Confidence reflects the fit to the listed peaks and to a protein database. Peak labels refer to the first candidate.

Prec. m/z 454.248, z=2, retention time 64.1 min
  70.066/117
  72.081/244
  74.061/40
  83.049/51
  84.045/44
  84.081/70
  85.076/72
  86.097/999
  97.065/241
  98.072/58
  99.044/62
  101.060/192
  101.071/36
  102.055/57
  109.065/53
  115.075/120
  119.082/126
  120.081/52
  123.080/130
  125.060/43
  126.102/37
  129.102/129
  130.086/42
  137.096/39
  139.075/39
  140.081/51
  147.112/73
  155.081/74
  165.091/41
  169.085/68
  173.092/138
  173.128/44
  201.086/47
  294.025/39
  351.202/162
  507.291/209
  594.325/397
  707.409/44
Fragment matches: V immonium = 72.081, E-H2O immonium = 84.045, K-NH3 immonium = 84.081, L/I immonium = 86.097, a1 = 102.055, F immonium = 120.081, y1-H2O = 129.102, y1-NH3 = 130.086, y1 = 147.112, a2 = 173.092, b2 = 201.086, y3 = 351.202, y5 = 507.291, y6 = 594.325, y7 = 707.409
Leading candidate: EALSGVGFK
Probability correct: 0.99
Modified residues: none
Calculated monoisotopic mass: 906.4811 Da
Share of listed intensity explained: 60%
Backbone bonds with an ion: 5 of 8
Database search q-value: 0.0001
Source protein: Uncharacterized protein (CHLRE_13g582755v5, A0A2K3D0H5)
Location: 11-19
Taxon: Chlamydomonas reinhardtii
Neutral mass: 906.481 Da
Order not shown by the fragments: E1-A2, G5-V6, G7-F8

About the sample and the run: Taxon: Chlamydomonas reinhardtii. Conditions of this sample: material: soluble secretome of mating gametes; extract: SDS-PAGE gel slice, tryptic digest. Protein cleavage by trypsin. Instrument used: Orbitrap Fusion.